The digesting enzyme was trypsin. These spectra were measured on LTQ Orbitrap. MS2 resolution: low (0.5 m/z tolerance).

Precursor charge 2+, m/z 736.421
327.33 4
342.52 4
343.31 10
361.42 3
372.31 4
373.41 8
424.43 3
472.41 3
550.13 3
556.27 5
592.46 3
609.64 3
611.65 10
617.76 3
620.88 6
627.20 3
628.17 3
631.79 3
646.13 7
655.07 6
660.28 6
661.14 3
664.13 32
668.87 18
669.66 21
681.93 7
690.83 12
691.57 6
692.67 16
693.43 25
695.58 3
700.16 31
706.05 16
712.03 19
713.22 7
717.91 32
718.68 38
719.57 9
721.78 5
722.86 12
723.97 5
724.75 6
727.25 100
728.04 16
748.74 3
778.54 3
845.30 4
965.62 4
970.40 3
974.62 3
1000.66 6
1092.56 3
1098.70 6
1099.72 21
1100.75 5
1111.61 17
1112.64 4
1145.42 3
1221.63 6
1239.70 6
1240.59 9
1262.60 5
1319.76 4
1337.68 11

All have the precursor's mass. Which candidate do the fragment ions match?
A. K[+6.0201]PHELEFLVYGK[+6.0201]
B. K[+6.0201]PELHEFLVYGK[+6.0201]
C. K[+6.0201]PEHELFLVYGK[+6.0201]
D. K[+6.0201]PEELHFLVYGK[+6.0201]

C.

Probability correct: 99%
Labelled peaks: 727.25 (p-18^2); 1099.72 (b9); 669.66 (y11^2); 1111.61 (y9); 1337.68 (y11); 343.31 (b3-18); 1240.59 (y10); 373.41 (y3); 620.88 (y10^2); 1000.66 (b8); 1262.60 (b10); 556.27 (y9^2); 1100.75 (b9+i); 1112.64 (y9+i); 627.20 (b5); 472.41 (y4); 974.62 (y8)